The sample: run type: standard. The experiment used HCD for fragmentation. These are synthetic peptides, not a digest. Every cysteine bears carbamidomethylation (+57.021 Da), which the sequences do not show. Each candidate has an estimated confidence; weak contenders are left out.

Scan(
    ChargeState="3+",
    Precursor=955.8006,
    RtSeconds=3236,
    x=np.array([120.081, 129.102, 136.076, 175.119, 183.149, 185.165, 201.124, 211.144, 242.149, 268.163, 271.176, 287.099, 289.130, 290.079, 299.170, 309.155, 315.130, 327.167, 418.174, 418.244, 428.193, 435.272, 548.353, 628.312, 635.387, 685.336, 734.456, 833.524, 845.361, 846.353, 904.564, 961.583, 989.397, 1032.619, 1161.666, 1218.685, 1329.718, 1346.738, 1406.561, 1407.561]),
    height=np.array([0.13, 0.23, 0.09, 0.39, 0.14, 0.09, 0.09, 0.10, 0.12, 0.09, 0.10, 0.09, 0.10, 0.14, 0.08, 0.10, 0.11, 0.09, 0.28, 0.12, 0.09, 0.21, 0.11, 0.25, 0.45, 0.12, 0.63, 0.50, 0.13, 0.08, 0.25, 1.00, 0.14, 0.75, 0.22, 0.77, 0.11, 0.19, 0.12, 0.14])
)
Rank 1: KCEPLGCSSTNGDLQGEAGAVVSIFLR (0.99)
Modifications: only the fixed ones
Bonds covered: 18 of 26
Peak labels: y9 = 961.583; y12 = 1218.685; y10 = 1032.619; y6 = 734.456; y7 = 833.524; y5 = 635.387; y1 = 175.119; b3 = 418.174; y8 = 904.564; b5 = 628.312; y11 = 1161.666; y3 = 435.272; y13 = 1346.738; b13 M+1 = 1407.561; int CE = 290.079; int PL-CO = 183.149; imm(F) = 120.081; b7 = 845.361; y3-NH3 = 418.244; int LQ = 242.149; b6 = 685.336; b13 = 1406.561; y13-NH3 = 1329.718; y4 = 548.353; int QGE = 315.130; b2 = 289.130; y2-NH3 = 271.176; int PL = 211.144; int PLGC = 428.193; int PLG = 268.163; int SI = 201.124; int NGD = 287.099; int LQG = 299.170